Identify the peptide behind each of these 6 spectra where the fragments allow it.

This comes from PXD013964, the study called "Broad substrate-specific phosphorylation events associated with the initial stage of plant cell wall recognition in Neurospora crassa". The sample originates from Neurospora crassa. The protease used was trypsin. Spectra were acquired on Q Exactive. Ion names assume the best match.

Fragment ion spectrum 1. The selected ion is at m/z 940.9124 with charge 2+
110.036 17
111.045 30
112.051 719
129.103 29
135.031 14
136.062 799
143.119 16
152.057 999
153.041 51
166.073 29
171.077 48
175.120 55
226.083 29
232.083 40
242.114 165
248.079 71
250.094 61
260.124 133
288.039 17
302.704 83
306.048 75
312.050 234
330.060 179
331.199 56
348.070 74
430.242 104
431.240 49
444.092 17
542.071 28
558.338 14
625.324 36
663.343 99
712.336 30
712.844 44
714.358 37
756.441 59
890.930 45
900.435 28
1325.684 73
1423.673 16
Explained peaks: no ion series assigned
Likeliest peptide: unidentified
Measured neutral mass: 1879.810 Da

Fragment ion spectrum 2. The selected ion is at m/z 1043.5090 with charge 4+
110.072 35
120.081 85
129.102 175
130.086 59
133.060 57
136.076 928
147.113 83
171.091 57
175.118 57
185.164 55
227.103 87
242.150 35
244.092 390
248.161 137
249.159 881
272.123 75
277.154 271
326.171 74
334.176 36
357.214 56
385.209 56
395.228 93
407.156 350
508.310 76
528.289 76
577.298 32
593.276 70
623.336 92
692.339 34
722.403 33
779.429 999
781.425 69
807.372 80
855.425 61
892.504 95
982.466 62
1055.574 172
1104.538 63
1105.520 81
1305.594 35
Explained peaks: no ion series assigned
Likeliest peptide: no reliable match
Measured neutral mass: 4170.007 Da

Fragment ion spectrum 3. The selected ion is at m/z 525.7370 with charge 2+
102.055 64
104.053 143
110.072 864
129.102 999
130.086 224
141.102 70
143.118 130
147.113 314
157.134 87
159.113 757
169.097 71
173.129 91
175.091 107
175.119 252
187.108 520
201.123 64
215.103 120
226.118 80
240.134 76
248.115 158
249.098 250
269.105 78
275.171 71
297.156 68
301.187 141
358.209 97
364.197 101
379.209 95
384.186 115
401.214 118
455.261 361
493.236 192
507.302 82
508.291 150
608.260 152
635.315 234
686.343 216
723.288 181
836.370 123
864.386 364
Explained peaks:
175.119 → y1 +R
493.236 → y5
608.260 → y6 +D
723.288 → y7 +D
836.370 → y8 +I
215.103 → b2 +DV
187.108 → a2
Likeliest peptide: DVIDDGSSSR (90%)
Chemical formula: C40H67N13O20
Precursor error: -2.9 ppm
Intensity explained: 18%
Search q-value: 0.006
Species: Neurospora crassa
Measured neutral mass: 1049.459 Da

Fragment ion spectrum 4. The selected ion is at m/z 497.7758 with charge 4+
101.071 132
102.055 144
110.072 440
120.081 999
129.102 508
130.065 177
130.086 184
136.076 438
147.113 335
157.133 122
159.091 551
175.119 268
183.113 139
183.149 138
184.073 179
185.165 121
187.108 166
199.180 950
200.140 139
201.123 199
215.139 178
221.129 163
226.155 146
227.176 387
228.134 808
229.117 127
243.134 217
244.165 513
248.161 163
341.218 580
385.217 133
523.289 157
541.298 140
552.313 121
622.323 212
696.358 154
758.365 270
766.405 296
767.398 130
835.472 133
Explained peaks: no ion series assigned
Likeliest peptide: no confident match
Measured neutral mass: 1987.074 Da

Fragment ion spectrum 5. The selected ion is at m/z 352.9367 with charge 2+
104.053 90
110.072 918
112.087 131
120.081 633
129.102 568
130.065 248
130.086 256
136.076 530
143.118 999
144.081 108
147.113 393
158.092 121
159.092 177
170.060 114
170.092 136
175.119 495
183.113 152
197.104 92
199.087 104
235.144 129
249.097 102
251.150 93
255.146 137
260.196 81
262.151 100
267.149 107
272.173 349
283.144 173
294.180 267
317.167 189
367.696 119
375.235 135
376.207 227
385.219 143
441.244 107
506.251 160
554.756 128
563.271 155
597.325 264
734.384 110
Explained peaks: no ion series assigned
Likeliest peptide: no peptide assigned
Measured neutral mass: 703.859 Da

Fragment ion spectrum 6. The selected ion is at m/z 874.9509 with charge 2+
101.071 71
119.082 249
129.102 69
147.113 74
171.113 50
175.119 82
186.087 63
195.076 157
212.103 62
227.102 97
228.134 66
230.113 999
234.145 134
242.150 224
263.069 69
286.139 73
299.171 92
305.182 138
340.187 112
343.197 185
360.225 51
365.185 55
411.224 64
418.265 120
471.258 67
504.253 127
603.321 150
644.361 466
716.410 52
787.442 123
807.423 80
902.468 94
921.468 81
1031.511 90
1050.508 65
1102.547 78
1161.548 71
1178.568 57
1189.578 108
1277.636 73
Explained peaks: no ion series assigned
Likeliest peptide: not identified
Measured neutral mass: 1747.887 Da